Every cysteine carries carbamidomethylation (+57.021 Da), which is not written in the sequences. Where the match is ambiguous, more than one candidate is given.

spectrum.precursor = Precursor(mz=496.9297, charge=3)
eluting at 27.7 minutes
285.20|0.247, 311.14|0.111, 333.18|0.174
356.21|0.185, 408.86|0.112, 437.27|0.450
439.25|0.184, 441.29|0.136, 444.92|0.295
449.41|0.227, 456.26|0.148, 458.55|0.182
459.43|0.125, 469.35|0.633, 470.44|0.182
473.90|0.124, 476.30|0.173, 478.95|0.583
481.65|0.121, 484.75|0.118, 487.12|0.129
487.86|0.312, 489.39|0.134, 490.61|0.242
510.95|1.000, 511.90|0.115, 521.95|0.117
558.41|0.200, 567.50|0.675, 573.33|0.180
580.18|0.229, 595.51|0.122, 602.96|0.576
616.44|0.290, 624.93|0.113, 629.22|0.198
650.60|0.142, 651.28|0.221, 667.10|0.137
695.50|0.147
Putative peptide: VGQAIFGSRPPM[Oxidation]GR
Posterior probability: 99%
Other candidates: none
Molecular formula: C64H105N21O18S; Calculated monoisotopic mass: 1487.7667 Da; Share of listed intensity explained: 52%; Cleavages seen: 9 of 13; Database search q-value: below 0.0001; Protein match: Pyridoxal phosphate homeostasis protein (L860_07705, A0A9X5LSR4); Protein's organism: Cutibacterium granulosum; Order taken from the database: S8-R9, P11-R14
Fragment assignments: 285.20 (b3), 356.21 (b4), 408.86 (y7(2+)), 437.27 (y8(2+)), 441.29 (a5), 469.35 (b5), 470.44 (b5 M+1), 476.30 (y4), 510.95 (y9(2+)), 567.50 (y10(2+)), 573.33 (y5), 602.96 (y11(2+)), 616.44 (b6), 667.10 (y12(2+)), 695.50 (y13(2+))

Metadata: The sample was sourced from Cutibacterium granulosum DSM 20700. Protease: trypsin. Peptides were fragmented with CID and the spectra were recorded on Orbitrap Fusion Lumos. Fragment masses are of low resolution, good to about 0.5 m/z.